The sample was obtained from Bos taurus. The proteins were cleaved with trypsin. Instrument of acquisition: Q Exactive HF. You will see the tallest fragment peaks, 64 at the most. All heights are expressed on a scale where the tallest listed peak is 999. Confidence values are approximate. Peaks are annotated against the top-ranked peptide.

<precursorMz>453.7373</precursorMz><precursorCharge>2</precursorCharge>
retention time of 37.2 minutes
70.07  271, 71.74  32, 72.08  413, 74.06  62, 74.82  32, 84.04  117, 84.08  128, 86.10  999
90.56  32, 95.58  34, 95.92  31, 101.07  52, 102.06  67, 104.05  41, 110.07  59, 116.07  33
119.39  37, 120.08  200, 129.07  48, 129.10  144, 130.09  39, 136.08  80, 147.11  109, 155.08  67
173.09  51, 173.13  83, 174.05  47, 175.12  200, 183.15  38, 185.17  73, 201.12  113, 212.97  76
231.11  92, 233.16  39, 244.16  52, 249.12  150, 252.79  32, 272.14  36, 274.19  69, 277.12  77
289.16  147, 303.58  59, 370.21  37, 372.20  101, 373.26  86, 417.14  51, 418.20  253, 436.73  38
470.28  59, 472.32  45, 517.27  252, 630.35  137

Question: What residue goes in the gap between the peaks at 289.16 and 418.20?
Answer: The gap is 129.04, which matches glutamate (E), residue mass 129.04.

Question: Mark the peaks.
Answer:
72.08  Imm-V
84.04  Imm-E-H2O
86.10  Imm-L/I
102.06  a1+
120.08  Imm-F
175.12  y1+
249.12  a2+
272.14  y2-NH3+
277.12  b2+
289.16  y2+
418.20  y3+
517.27  y4+
630.35  y5+

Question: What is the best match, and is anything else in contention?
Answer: EFLVENR - 0.98

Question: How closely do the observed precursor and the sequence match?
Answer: m/z calculated: 453.7376. Resulting error: -0.7 ppm.

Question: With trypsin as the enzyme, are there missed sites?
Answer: None present.